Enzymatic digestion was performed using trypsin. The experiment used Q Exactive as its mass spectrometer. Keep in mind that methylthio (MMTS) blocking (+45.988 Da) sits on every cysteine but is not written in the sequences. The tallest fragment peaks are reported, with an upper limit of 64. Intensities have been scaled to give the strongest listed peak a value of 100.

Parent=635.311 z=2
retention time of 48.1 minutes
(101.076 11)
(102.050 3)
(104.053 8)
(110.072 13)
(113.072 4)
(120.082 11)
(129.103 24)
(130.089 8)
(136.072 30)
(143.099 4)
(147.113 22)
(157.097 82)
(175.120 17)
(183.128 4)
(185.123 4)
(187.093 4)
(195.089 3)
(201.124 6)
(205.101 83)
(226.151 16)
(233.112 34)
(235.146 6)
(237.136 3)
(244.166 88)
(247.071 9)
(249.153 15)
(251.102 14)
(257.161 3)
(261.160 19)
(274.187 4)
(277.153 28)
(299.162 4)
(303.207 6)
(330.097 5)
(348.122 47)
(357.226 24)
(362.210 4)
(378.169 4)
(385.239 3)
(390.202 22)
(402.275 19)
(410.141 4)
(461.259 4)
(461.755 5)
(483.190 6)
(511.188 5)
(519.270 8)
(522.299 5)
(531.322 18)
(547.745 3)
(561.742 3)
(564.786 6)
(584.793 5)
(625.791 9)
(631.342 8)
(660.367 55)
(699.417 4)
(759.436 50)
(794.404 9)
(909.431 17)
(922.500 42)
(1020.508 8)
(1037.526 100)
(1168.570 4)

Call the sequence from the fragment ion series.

The uncharged mass of the precursor at m/z 635.311 (2+) is 1268.607 Da.

Reading from the C-terminal end, the y series starts at water plus a proton (19.018):
y1 147.113: +128.095 = K
y 531.322: +384.209 = residues left unassigned
y 660.367: +129.045 = E
y 759.436: +99.069 = V
y 922.500: +163.064 = Y
y 1037.526: +115.026 = D
y 1168.570: +131.044 = M
Remaining mass between the last y ion and MH+: 101.04 = T

b ladder as read from the N-terminus, with a proton (1.007) as the base:
b 348.122: +347.115 = residues left unassigned
b 511.188: +163.066 = Y

Partial sequence: TMDYVE(384.209 Da)K.

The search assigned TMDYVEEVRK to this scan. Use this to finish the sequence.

384.209: EVR, 384.212 by calculation
Calculated mass 1268.607 Da; observed 1268.607 Da.

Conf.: 0.99
Peak identities:
147.113: y1 +K
531.322: y4 +EVR
660.367: y5 +E
759.436: y6 +V
922.500: y7 +Y
461.755: y7^2
1037.526: y8 +D
519.270: y8^2
1168.570: y9 +M
584.793: y9^2
348.122: b3 +TMD
511.188: b4 +Y
129.103: y1-H2O
130.089: y1-NH3
1020.508: y8-NH3
205.101: a2
483.190: a4
378.169: internal DYV
410.141: internal MDY
104.053: immonium M